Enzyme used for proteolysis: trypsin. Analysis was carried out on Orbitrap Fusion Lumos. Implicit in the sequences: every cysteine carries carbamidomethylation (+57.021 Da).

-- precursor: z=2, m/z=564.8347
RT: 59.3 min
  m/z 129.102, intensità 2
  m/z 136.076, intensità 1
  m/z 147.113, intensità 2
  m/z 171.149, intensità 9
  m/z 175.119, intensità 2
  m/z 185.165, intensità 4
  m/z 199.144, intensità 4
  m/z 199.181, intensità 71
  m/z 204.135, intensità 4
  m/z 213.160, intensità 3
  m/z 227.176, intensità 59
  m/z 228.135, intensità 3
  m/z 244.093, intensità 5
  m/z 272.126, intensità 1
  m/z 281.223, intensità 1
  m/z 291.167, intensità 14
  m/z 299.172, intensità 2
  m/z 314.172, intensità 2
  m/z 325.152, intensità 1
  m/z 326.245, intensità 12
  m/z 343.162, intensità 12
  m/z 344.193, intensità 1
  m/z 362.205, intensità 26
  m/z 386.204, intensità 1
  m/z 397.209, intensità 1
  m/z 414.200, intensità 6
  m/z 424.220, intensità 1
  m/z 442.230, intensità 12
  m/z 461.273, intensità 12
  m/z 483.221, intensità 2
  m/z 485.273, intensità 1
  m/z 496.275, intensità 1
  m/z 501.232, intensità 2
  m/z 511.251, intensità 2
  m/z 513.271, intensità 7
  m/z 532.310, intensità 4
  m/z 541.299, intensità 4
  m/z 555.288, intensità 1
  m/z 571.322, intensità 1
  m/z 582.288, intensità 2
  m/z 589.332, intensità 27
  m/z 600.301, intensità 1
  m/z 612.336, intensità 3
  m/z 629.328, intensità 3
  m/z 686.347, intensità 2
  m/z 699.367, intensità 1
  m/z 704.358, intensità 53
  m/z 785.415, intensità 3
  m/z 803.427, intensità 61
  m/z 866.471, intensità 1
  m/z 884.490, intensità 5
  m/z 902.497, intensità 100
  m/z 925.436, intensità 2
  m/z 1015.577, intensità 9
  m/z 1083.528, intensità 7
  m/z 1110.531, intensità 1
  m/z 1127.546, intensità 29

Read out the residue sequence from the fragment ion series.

The precursor's neutral mass is 1127.655 Da, given m/z 564.8347 and charge 2+.

From the C-terminus, the y series, with water plus one proton (19.018) as its origin:
y1 147.113: +128.095 = K
y2 204.135: +57.022 = G
y3 291.167: +87.032 = S
y4 362.205: +71.038 = A
y5 461.273: +99.068 = V
y6 532.310: +71.037 = A
y7 589.332: +57.022 = G
y8 704.358: +115.026 = D
y9 803.427: +99.069 = V
y10 902.497: +99.070 = V
y11 1015.577: +113.080 = L/I
Going from the last y ion to the whole peptide (MH+): 113.09 = L/I

b series (read from the N-terminus; start 1.007, a proton):
b2 227.176: +226.169 = possibly L/I + L/I
b3 326.245: +99.069 = V

The matched peptide reads IIVVDGAVASGK and has a calculated mass of 1127.655 Da. The mass differences alone cannot distinguish L from I.

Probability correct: 99%
Fragment ions:
129.102 y1-H2O
147.113 y1
171.149 int VV-CO
185.165 int IV-CO
199.144 int VV
199.181 a2
204.135 y2
213.160 int IV
227.176 b2
228.135 int GAV
244.093 int DGA
272.126 int VDG
291.167 y3
299.172 int GAVA
314.172 int VVD
326.245 b3
343.162 int VDGA
344.193 y4-H2O
362.205 y4
461.273 y5
532.310 y6
571.322 y7-H2O
589.332 y7
686.347 y8-H2O
704.358 y8
785.415 y9-H2O
803.427 y9
884.490 y10-H2O
902.497 y10
1015.577 y11